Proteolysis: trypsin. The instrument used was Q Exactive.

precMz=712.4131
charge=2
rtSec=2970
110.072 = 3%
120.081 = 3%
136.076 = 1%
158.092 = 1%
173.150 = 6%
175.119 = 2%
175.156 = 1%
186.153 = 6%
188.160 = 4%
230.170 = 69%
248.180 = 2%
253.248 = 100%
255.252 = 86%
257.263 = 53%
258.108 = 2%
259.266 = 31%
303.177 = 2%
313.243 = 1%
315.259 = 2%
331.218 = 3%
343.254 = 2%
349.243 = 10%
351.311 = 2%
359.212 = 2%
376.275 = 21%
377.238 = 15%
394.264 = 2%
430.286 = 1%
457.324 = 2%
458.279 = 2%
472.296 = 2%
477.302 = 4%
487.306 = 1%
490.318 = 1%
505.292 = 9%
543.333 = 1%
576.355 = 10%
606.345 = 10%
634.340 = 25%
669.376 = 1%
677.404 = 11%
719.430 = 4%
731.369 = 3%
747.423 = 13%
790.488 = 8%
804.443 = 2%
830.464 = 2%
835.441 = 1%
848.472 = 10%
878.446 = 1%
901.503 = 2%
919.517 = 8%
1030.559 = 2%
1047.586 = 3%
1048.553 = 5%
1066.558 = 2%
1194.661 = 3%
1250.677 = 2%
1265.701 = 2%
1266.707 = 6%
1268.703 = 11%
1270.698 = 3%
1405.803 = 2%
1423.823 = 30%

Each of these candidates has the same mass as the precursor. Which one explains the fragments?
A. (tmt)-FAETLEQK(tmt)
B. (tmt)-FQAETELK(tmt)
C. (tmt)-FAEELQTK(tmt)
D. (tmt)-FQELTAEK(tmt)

The answer is D, (tmt)-FQELTAEK(tmt). The matched b and y ions number 4 for A, 6 for B, 4 for C and 12 for D.

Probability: 0.99
Marked peaks: cleaved tag (230.170), prec (1423.823), b3 (634.340), y1 (376.275), b1 (377.238), b4 (747.423), y4 (677.404), a1 (349.243), y3 (576.355), b5 (848.472), a3 (606.345), b2 (505.292), y5 (790.488), b6 (919.517), b7 (1048.553), a2 (477.302), a4 (719.430), y7 (1047.586), immonium F (120.081), b5-H2O (830.464), b6-H2O (901.503), y2-H2O (487.306)